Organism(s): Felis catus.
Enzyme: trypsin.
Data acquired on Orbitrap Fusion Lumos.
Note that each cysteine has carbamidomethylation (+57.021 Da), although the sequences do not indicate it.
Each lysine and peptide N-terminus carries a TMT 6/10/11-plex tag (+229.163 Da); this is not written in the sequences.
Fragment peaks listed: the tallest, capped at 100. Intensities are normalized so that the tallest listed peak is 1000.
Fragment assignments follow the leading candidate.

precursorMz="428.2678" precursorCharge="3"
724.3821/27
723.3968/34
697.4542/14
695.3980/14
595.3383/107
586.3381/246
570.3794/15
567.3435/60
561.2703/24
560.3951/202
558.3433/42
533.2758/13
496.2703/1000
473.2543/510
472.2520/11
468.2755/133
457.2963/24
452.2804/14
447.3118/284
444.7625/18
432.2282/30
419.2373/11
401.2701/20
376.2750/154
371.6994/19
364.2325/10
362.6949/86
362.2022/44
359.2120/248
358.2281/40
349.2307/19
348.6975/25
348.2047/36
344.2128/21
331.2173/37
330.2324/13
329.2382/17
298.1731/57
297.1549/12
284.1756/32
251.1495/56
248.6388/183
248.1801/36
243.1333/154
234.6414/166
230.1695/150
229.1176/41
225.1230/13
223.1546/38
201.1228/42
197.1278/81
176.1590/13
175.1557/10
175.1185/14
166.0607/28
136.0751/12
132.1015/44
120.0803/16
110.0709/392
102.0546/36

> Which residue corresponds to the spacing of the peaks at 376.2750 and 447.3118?
Subtraction gives 71.0368, which matches the residue mass of alanine (A) (71.0371).

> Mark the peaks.
473.2543: b2, 110.0709: imm. H, 447.3118: y2, 586.3381: b3, 560.3951: y3, 376.2750: y1, 230.1695: intact tag, 362.2022: b4^2+, 558.3433: a3, 358.2281: b1, 723.3968: b4, 349.2307: y4^2+, 695.3980: a4, 697.4542: y4, 330.2324: a1, 364.2325: internal IHL

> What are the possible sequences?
{"QDIHLAK": "99%"}

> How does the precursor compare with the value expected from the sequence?
Computed m/z 428.2676, giving +0.4 ppm error.

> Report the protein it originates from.
Fibronectin type-II domain-containing protein (SEL1L, A0ABI7XVY0), residues 683 to 689.

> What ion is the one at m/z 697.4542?
You are looking at y4 at m/z 697.4542, which corresponds to the last 4 residues (HLAK), charge 1+.